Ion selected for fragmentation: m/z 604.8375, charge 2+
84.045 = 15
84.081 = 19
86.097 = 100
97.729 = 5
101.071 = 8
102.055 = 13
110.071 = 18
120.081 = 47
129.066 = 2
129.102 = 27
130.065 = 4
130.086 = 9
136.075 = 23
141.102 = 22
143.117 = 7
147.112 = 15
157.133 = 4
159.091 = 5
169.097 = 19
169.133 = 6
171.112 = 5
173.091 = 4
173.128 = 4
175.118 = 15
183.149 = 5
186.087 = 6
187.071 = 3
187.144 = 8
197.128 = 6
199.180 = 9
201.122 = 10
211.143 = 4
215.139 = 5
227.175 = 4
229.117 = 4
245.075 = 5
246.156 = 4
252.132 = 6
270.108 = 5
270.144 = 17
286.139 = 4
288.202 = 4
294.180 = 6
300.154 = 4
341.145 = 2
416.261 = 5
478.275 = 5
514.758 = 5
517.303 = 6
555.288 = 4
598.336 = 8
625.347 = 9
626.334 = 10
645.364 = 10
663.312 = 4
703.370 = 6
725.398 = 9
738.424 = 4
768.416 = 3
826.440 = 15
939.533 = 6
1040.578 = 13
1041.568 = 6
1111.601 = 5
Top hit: PATLTVANFFK
Probability correct: 0.99
Competing matches: none
PTMs: none | Calculated mass: 1207.6601 Da | Bonds covered: 10 of 10 | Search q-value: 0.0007 | Precursor neutral mass: 1207.660 Da | Residues the ladder does not order: none
Peak assignments:
86.097	immonium L/I
120.081	immonium F
129.102	y1-H2O
141.102	a2
169.097	b2
84.081	immonium K-NH3
270.144	b3
147.112	y1
826.440	y7
1040.578	y9
626.334	y5
201.122	int. TV
725.398	y6
130.086	y1-NH3
187.144	int. TL-CO
143.117	int. VA-CO
939.533	y8
252.132	b3-H2O
294.180	y2
186.087	int. AN
197.128	int. TL-H2O
215.139	int. TL
1111.601	y10
171.112	int. VA
555.288	y4
173.128	int. TV-CO
173.091	int. AT
768.416	b8

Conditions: Material from Mus musculus was analysed. Sample details: material: whole brain; genotype: wild type (Grb2 fl/fl control). Proteolysis: trypsin. Fragment spectra were generated by HCD and measured on Q Exactive Plus.